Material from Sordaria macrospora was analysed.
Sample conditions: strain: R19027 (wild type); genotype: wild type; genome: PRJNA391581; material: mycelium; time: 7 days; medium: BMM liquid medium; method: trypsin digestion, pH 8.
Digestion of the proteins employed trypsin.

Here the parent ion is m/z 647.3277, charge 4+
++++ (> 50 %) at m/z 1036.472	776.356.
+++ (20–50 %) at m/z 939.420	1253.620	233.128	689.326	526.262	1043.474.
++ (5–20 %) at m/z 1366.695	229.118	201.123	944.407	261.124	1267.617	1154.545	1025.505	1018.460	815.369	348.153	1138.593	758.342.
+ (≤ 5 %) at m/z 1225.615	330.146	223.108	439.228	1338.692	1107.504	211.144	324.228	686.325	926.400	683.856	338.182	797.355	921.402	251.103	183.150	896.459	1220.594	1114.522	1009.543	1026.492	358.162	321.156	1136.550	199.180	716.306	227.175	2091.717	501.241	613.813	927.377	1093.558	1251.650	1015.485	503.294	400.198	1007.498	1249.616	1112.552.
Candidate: VEEGQTYHVPLLLAPYSYSTYR (99%)
Modified residues: none; Mass error: +0.6 ppm; Bonds covered: 14 of 21; From protein: 5-hydroxyisourate hydrolase (SMACR_04493, A0A8S9A055); Location: 118-139; Stretches of unproven order: V1-E2, G4-H8, P10-L11, Y21-R22
Peak annotations: [(338.182, "y2"), (439.228, "y3"), (526.262, "y4"), (689.326, "y5"), (776.356, "y6"), (939.420, "y7"), (1036.472, "y8"), (1107.504, "y9"), (1220.594, "y10"), (229.118, "b2"), (358.162, "b3"), (944.407, "b8"), (1043.474, "b9"), (1253.620, "b11"), (1366.695, "b12"), (683.856, "b12++"), (321.156, "y2-NH3"), (758.342, "y6-H2O"), (921.402, "y7-H2O"), (1018.460, "y8-H2O"), (926.400, "b8-H2O"), (927.377, "b8-NH3"), (201.123, "a2"), (1015.485, "a9"), (1225.615, "a11"), (183.150, "internal PL-CO"), (199.180, "internal LL-CO"), (211.144, "internal PL"), (223.108, "internal YS-CO"), (227.175, "internal LL"), (233.128, "internal PY-CO"), (251.103, "internal YS"), (261.124, "internal PY"), (324.228, "internal PLL"), (330.146, "internal PYS-H2O"), (348.153, "internal PYS"), (400.198, "internal YHV"), (501.241, "internal TYHV")]